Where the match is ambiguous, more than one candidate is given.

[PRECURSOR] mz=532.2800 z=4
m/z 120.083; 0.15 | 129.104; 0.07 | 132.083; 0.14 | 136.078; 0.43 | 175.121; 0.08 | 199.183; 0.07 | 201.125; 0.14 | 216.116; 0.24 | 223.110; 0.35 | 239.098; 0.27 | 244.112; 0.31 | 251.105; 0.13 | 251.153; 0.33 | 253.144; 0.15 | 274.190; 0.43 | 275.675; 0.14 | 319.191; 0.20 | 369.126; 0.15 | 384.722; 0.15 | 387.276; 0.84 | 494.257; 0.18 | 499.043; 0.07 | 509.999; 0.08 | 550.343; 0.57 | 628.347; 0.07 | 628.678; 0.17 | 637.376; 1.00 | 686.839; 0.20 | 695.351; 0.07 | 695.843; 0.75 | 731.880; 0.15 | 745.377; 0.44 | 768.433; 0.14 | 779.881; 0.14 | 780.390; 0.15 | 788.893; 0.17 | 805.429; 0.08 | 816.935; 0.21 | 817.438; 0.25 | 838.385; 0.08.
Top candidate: GWLHPN(+0.98)DKVMGPGVSYLVR
Match confidence: fairly confident
Other candidates: none
Modified residues: deamidation on N6; Calculated mass: 2125.0779 Da; Mass error: +6.1 ppm; Cleavages seen: 8 of 18; Species: Homo sapiens
Peak assignments:
m/z 136.078: imm Y
m/z 175.121: y1
m/z 216.116: a2
m/z 223.110: internal-SY-CO
m/z 244.112: b2
m/z 251.105: internal-SY
m/z 251.153: internal-LH
m/z 274.190: y2
m/z 275.675: y4++
m/z 319.191: y5++
m/z 387.276: y3
m/z 494.257: b4
m/z 550.343: y4
m/z 628.347: y17+++
m/z 637.376: y5
m/z 686.839: b13-H2O++
m/z 695.843: b13++
m/z 745.377: b14++
m/z 779.881: b15-H2O++
m/z 788.893: b15++
m/z 816.935: y15++
m/z 817.438: y15++ isotope

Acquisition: Sample: Homo sapiens. The protease used was trypsin. Fragmentation was done with HCD.